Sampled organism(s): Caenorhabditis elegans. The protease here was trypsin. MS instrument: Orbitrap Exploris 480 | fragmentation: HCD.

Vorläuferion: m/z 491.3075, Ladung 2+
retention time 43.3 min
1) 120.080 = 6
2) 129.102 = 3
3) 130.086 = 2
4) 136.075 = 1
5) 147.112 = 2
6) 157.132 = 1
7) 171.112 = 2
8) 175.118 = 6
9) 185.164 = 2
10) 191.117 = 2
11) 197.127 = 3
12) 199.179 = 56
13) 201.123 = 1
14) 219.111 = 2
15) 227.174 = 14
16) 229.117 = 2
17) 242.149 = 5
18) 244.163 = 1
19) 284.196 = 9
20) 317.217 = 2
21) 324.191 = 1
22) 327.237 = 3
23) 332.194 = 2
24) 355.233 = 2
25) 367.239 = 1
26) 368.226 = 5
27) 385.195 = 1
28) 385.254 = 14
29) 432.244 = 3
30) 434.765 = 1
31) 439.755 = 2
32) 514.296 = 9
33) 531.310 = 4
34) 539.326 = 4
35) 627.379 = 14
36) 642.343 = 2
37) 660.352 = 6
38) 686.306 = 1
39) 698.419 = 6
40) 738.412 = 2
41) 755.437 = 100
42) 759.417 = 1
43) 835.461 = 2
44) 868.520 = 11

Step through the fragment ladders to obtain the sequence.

The uncharged mass of the precursor at m/z 491.3075 (2+) is 980.600 Da.

y ions, from the C-terminus, starting at water plus a proton (19.018):
y1 175.118: +156.100 = R
y3 385.254: +210.136 = a gap that fits L/I + P (order open)
y4 514.296: +129.042 = E
y5 627.379: +113.083 = L/I
y6 698.419: +71.040 = A
y7 755.437: +57.018 = G
y8 868.520: +113.083 = L/I
Step from the final y ion to the whole peptide (MH+): 113.09 = L/I

Stepping through the b ions from the N-terminus, beginning from a proton (1.007):
b2 227.174: +226.167 = maybe L/I + L/I
b3 284.196: +57.022 = G
b4 355.233: +71.037 = A

These steps get as far as LLGALE<210.136>R, leaving the gaps open. Each L may be isoleucine.

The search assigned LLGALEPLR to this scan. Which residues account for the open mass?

The gap of 210.136 is PL, calculated 210.137.
Peptide mass: 980.602 Da (calculated).

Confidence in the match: firm
Marked peaks: 171.112: int(LG), 175.118: y(1), 199.179: a(2), 227.174: b(2), 242.149: int(LGA), 284.196: b(3), 327.237: a(4), 355.233: b(4), 368.226: y(3)-NH3, 385.254: y(3), 434.765: y(8)++, 514.296: y(4), 627.379: y(5), 698.419: y(6), 738.412: y(7)-NH3, 755.437: y(7), 868.520: y(8)